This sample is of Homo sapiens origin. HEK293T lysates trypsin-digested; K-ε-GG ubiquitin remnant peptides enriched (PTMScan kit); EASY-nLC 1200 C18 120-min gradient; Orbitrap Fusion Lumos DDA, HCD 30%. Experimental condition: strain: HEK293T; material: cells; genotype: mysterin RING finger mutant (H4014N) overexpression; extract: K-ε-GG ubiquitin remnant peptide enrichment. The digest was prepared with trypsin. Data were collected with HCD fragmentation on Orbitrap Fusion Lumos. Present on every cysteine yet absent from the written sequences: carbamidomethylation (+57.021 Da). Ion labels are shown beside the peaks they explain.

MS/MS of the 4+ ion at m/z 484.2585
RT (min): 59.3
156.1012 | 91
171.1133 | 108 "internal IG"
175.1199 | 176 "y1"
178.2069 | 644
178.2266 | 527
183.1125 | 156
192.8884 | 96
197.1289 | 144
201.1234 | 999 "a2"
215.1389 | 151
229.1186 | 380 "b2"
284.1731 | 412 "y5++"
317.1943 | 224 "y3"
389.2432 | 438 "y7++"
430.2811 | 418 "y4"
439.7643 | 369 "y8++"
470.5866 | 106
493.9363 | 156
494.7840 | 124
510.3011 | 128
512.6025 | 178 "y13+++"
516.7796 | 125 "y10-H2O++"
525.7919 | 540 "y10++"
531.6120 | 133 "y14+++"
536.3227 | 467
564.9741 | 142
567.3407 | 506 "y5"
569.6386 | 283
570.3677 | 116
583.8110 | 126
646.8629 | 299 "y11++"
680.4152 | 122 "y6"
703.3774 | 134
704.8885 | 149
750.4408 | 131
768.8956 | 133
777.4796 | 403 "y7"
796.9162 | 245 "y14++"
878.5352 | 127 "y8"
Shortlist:
  LDIGNEK[+114.0429]GDTPLHIAAR (prob. 0.99)
PTMs: a diglycine remnant of ubiquitin on K7
Elemental formula: C82H136N26O28
Monoisotopic mass: 1933.0017 Da
Precursor mass error: +1.6 ppm
Matched intensity: 61%
Bond coverage: 12 of 16
Protein's organism: Homo sapiens
Residues the ladder does not order: L1-D2, N5-E6, G8-D9